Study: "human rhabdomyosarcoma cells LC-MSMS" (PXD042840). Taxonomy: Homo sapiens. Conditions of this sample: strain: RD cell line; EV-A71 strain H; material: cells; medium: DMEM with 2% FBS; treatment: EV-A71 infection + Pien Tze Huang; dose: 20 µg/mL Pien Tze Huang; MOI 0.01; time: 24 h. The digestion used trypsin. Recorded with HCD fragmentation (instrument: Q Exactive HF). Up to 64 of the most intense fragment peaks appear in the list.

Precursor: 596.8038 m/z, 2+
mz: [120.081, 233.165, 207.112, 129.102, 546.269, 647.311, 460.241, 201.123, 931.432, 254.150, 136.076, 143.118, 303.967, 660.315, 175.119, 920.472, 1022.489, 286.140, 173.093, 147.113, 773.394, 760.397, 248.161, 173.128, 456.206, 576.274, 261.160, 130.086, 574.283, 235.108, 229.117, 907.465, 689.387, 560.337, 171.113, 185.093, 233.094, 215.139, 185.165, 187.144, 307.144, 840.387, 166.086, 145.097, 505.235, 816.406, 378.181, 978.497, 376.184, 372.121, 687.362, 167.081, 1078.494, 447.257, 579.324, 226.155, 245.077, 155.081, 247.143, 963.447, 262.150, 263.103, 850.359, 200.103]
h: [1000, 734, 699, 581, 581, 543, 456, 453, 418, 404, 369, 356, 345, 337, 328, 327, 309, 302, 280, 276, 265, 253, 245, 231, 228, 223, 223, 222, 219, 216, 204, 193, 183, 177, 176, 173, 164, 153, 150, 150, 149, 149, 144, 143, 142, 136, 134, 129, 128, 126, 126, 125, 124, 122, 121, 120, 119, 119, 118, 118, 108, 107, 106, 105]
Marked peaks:
ion	m/z
y(1)	175.119
y(2)	262.150
y(4)	505.235
y(5)	576.274
y(6)	647.311
y(7)	760.397
y(8)	907.465
y(9)	1022.489
b(2)	171.113
b(3)	286.140
a(2)	143.118
internal DFL	376.184
F immonium	120.081
Call: AVDFLAANESR 0.99
Modified residues: none
Theoretical neutral mass: 1191.5884 Da
Explained intensity: 25%
Backbone bonds with an ion: 8 of 10
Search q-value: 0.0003
From protein: Inner nuclear membrane protein Man1 (LEMD3, Q9Y2U8)
Measured neutral mass: 1191.593 Da
Residues whose order the peaks leave open: A1-V2, N8-E9